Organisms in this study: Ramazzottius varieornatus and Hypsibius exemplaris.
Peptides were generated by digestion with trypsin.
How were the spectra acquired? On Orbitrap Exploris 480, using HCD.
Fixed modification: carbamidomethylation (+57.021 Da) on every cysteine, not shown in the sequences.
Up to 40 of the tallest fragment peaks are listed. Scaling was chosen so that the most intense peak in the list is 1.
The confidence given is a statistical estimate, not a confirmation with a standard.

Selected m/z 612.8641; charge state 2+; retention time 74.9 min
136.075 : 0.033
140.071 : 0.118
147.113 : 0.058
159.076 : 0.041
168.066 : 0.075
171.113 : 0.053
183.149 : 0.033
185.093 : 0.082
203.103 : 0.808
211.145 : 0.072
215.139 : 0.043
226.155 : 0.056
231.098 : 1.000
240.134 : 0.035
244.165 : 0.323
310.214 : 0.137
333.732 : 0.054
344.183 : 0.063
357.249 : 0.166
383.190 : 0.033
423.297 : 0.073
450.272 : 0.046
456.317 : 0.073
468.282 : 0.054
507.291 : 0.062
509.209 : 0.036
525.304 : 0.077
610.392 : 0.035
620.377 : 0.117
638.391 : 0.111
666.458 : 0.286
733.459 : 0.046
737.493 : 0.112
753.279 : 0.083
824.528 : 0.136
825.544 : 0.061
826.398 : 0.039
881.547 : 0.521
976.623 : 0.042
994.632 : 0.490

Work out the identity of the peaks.
147.113 → y1 +K
244.165 → y2 +P
357.249 → y3 +L
456.317 → y4 +V
666.458 → y6 +PI
333.732 → y6++
737.493 → y7 +A
824.528 → y8 +S
881.547 → y9 +G
994.632 → y10 +L
231.098 → b2 +TE
344.183 → b3 +L
226.155 → y2-H2O
976.623 → y10-H2O
383.190 → b4-H2O
203.103 → a2
159.076 → internal SA
171.113 → internal LG
183.149 → internal PI-CO
211.145 → internal PI
310.214 → internal PIV
423.297 → internal PIVL

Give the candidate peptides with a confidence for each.
TELGSAPIVLPK 0.99

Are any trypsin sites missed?
Missed cleavages: none.

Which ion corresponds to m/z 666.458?
The peak at m/z 666.458 is assigned to y6, which represents the last 6 residues (PIVLPK), charge 1+.

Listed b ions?
b2 and b3.

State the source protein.
Uncharacterized protein (RvY_10827-1, A0A1D1VG38, Ramazzottius varieornatus), residues 173 to 184.